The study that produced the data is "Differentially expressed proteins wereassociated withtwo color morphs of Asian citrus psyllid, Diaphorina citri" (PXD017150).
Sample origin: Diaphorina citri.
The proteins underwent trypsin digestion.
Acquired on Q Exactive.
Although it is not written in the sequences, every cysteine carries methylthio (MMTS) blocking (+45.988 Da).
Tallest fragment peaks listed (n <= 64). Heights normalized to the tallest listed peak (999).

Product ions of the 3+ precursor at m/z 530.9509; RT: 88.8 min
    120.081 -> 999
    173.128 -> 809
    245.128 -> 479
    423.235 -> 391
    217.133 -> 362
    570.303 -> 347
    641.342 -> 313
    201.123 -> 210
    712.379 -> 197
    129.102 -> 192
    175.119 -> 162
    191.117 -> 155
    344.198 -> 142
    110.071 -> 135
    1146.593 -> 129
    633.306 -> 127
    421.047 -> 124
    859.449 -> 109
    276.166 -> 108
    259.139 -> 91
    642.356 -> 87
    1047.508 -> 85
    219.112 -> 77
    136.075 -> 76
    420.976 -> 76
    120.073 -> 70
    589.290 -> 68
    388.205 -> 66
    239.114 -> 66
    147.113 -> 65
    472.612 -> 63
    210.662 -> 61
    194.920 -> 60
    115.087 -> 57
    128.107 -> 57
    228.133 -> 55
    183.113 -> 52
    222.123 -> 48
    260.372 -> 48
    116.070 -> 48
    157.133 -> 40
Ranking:
  TVPFVSTFAAFFTR	very high
PTMs: none
Chemical formula: C78H111N17O19
Monoisotopic mass: 1589.8242 Da
Error: +4.2 ppm
Bond coverage: 9 of 13
Protein match: Transketolase-like protein 2 (LOC103507249, A0A3Q0INT4)
Position in protein: 166-179
Taxon: Diaphorina citri
Order taken from the database: T1-V2, P3-F4, V5-T7
Peak assignments:
- imm F, 120.081
- a2, 173.128
- PF internal, 245.128
- y3, 423.235
- PF-28 internal, 217.133
- y4, 570.303
- y5, 641.342
- b2, 201.123
- y6, 712.379
- y1, 175.119
- FA-28 internal, 191.117
- VPF internal, 344.198
- y10, 1146.593
- y7, 859.449
- y2, 276.166
- y2-17, 259.139
- FA internal, 219.112
- b2-18, 183.113